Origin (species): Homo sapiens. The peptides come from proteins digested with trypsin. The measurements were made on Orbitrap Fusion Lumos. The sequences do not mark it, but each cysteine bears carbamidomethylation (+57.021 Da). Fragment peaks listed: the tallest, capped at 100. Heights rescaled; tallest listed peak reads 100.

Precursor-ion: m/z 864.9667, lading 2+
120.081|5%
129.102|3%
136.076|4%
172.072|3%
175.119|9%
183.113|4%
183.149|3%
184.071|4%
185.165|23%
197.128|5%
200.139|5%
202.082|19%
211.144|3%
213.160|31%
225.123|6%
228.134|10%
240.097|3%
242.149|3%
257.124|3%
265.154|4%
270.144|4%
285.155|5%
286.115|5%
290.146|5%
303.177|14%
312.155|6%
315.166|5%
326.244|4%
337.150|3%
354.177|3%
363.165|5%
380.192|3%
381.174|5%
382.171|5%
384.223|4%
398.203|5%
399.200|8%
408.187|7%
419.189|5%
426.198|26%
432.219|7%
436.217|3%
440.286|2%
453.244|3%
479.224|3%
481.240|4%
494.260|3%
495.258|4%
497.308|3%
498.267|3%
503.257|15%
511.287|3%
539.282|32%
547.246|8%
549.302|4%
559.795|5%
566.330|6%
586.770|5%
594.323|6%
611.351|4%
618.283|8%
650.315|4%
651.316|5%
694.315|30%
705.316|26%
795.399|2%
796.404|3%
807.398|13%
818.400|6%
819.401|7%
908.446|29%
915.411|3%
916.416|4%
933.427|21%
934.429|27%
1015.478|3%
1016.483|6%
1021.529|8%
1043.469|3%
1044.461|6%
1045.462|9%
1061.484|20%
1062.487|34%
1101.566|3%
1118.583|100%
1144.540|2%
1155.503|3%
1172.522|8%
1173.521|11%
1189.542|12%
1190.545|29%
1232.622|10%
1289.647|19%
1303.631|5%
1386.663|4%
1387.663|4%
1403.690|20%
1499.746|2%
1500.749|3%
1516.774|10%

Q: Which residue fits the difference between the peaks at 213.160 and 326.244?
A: Peak-to-peak difference 113.084; matches leucine or isoleucine (L/I), residue mass 113.084.

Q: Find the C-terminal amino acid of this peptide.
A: D, aspartate.

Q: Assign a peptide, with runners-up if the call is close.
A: LVINGNPITIFQERD (prob. 99%)

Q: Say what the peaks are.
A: y2 at 290.146 | y3 at 419.189 | y4 at 547.246 | y5 at 694.315 | y6 at 807.398 | y7 at 908.446 | y8 at 1021.529 | y9 at 1118.583 | y9 2+ at 559.795 | y10 at 1232.622 | y11 at 1289.647 | y12 at 1403.690 | y13 at 1516.774 | b2 at 213.160 | b3 at 326.244 | b4 at 440.286 | b5 at 497.308 | b6 at 611.351 | y9-NH3 at 1101.566 | y12-NH3 at 1386.663 | y13-NH3 at 1499.746 | b6-NH3 at 594.323 | a2 at 185.165 | internal ING at 285.155 | internal NGN at 286.115 | internal VING at 384.223 | internal INGN at 399.200 | imm(F) at 120.081 | y12-NH3 iso1 at 1387.663 | y13-NH3 iso1 at 1500.749